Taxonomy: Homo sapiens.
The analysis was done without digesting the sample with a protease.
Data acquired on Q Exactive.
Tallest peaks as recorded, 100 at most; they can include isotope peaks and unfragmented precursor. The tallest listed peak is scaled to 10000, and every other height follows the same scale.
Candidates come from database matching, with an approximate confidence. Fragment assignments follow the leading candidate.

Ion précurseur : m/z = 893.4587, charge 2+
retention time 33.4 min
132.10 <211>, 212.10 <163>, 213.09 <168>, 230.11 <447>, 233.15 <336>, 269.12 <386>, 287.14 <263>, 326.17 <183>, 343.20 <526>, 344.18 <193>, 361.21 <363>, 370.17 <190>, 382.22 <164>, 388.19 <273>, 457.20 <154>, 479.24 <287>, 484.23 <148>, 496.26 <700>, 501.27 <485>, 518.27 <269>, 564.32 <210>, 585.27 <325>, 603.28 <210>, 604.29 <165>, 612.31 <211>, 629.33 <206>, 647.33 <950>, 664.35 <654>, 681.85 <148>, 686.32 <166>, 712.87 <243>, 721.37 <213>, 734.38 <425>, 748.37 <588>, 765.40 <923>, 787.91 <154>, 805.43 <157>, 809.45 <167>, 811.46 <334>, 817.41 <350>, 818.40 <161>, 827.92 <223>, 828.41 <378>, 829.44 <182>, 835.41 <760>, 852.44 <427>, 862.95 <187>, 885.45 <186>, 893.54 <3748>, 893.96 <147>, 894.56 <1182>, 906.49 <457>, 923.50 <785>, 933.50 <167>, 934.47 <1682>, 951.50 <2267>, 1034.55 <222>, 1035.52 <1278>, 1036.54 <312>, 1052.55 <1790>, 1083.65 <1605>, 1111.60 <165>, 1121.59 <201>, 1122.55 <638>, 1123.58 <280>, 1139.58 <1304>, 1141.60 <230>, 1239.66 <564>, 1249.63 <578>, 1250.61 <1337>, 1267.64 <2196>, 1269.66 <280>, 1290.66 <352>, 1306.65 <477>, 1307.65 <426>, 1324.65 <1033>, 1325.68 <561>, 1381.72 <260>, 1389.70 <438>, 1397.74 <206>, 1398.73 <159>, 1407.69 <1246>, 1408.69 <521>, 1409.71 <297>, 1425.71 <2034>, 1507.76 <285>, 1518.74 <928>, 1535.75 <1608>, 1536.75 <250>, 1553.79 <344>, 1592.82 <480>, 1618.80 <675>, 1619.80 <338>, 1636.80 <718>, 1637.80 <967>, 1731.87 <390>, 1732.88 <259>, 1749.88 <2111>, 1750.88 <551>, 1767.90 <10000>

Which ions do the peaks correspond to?
132.10 is y1, 233.15 is y2, 361.21 is y3, 647.33 is y6, 734.38 is y7, 835.41 is y8, 934.47 is y9, 1122.55 is y11, 1290.66 is y13, 382.22 is b3, 496.26 is b4, 664.35 is b6, 765.40 is b7, 852.44 is b8, 951.50 is b9, 1052.55 is b10, 1139.58 is b11, 1267.64 is b12, 1324.65 is b13, 1425.71 is b14, 1553.79 is b15, 827.92 is b16²⁺, 343.20 is y3-H2O, 344.18 is y3-NH3, 501.27 is y5-H2O, 629.33 is y6-H2O, 817.41 is y8-H2O, 818.40 is y8-NH3, 479.24 is b4-NH3, 748.37 is b7-NH3, 933.50 is b9-H2O, 1034.55 is b10-H2O, 1035.52 is b10-NH3, 518.27 is b10-NH3²⁺, 1121.59 is b11-H2O, 1249.63 is b12-H2O, 1250.61 is b12-NH3, 1306.65 is b13-H2O, 1407.69 is b14-H2O, 1535.75 is b15-H2O, 1636.80 is b16-H2O, 1637.80 is b16-NH3, 923.50 is a9, 212.10 is int NP, 230.11 is int TQ, 269.12 is int QGT-H2O, 287.14 is int QGT, 388.19 is int GTQT, 1307.65 is b13-H2O isotope, 1408.69 is b14-H2O isotope, 1409.71 is b14-H2O 2nd isotope, 1536.75 is b15-H2O isotope

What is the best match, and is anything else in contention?
QPRNPATSVTSQGTQTL
Posterior probability: 99%

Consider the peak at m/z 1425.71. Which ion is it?
m/z 1425.71 is b14: the first 14 residues (QPRNPATSVTSQGT), charge 1+.

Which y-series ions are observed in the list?
y1, y2, y3, y6, y7, y8, y9, y11 and y13.

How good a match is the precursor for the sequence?
The calculated m/z comes out at 893.4581, for an error of +0.6 ppm.

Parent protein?
Activating molecule in BECN1-regulated autophagy protein 1 (AMBRA1, Q9C0C7), residues 1091 to 1107.